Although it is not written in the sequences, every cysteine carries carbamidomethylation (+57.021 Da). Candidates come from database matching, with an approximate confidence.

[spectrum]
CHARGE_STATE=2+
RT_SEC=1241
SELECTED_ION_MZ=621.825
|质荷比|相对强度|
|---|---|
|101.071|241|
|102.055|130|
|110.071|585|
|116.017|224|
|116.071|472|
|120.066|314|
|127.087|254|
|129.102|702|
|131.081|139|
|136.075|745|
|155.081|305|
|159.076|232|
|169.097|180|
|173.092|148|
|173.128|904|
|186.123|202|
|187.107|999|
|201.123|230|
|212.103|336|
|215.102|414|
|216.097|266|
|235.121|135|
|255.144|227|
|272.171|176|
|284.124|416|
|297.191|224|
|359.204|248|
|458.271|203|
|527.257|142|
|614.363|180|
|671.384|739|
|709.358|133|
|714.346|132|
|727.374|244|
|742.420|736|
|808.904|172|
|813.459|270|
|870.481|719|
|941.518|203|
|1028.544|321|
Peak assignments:
| m/z | ion |
|---|---|
| 272.17 | y2 +PR |
| 359.20 | y3 +S |
| 458.27 | y4 +V |
| 614.36 | y6 +GV |
| 671.38 | y7 +G |
| 742.42 | y8 +A |
| 813.46 | y9 +A |
| 870.48 | y10 +G |
| 941.52 | y11 +A |
| 1028.54 | y12 +S |
| 215.10 | b2 +DV |
| 255.14 | y2-NH3 |
| 284.12 | b3-H2O |
| 187.11 | a2 |
| 131.08 | internal-SA-CO |
| 159.08 | internal-SA |
| 216.10 | internal-SAG |
Best candidate: DVSAGAAGGVVSPR
Certainty: secure, 99%
Modifications: none
Calculated mass: 1241.6364 Da
Share of listed intensity explained: 48%
Bond coverage: 10 of 13
Source protein: StAR-related lipid transfer protein 3 (STARD3, Q14849)
Residues the ladder does not order: D1-V2, G9-V10, P13-R14

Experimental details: Sample source (organism): Homo sapiens. Conditions of this sample: strain: EBV-transformed B-lymphoblastoid cell line; material: cells; medium: RPMI with 10% fetal calf serum; extract: HLA-DQ bound peptides, anti-DQ affinity purification and acid elution; method: nano-LC C18, Q Exactive data-dependent acquisition, positive mode. Fragmentation used: HCD.